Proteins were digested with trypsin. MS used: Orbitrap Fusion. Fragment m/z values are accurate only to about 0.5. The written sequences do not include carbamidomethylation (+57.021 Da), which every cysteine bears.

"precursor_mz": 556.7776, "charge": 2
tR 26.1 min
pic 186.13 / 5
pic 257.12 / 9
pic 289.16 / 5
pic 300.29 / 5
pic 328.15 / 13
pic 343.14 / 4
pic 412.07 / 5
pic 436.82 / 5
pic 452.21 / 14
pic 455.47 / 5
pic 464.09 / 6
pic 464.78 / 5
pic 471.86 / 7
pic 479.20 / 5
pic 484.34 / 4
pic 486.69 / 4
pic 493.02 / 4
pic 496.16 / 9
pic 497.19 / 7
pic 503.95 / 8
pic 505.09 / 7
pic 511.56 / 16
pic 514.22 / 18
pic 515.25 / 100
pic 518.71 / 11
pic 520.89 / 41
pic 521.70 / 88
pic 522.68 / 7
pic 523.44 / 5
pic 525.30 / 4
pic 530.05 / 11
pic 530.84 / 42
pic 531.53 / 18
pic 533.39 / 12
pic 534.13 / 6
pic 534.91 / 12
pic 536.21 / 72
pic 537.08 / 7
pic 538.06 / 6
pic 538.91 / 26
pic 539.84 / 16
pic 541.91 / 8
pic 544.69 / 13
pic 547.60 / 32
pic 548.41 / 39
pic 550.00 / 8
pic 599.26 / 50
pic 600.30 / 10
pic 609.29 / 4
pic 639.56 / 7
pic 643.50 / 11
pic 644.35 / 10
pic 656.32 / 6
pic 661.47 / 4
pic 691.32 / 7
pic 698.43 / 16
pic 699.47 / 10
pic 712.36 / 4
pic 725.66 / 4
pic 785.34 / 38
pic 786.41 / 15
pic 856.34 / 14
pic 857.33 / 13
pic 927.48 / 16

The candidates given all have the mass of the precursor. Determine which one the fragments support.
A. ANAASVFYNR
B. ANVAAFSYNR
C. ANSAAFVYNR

Choice A, ANAASVFYNR. Totals of matched b and y ions: 14 for A, 8 for B and 8 for C.

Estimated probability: 99%
Labelled peaks: y2 289.16; y3 452.21; y4 599.26; y5 698.43; y6 785.34; y7 856.34; y8 927.48; y9^2 521.70; b2 186.13; b3 257.12; b4 328.15; b6 514.22; b6-18 496.16; precursor-18^2 547.60; y4+i 600.30; y6+i 786.41